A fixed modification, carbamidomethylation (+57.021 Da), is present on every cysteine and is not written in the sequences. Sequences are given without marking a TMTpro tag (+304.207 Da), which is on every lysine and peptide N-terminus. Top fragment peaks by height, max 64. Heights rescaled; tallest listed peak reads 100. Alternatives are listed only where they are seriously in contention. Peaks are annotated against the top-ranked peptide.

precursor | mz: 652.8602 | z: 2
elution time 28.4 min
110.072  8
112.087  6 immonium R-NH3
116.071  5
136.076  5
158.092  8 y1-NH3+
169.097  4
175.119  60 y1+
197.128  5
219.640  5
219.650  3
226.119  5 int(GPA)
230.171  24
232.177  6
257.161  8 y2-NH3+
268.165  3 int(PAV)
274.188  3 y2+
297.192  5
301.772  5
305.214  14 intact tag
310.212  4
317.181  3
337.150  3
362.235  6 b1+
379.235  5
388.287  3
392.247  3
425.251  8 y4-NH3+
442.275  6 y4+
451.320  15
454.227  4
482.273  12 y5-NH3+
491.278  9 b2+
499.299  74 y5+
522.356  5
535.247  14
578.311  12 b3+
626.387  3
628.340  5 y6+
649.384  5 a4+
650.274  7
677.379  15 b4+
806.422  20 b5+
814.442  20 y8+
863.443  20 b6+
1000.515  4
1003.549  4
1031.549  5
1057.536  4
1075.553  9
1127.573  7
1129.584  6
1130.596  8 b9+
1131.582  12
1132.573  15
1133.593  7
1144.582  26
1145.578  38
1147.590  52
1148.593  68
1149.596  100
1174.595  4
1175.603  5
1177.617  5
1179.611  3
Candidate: GESVEGPAVR
Reliability: 99%
Calculated monoisotopic mass: 1303.7057 Da
Share of listed intensity explained: 39%
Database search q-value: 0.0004
Observed mass: 1303.706 Da
Stretches of unproven order: P7-A8

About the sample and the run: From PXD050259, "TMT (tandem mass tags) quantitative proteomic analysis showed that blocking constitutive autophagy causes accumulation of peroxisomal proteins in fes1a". Sample from Arabidopsis thaliana. Recorded for this sample: material: seedlings; medium: MS solid medium. Protease for the digest: trypsin. Peptides were fragmented with HCD and the spectra were recorded on Q Exactive HF.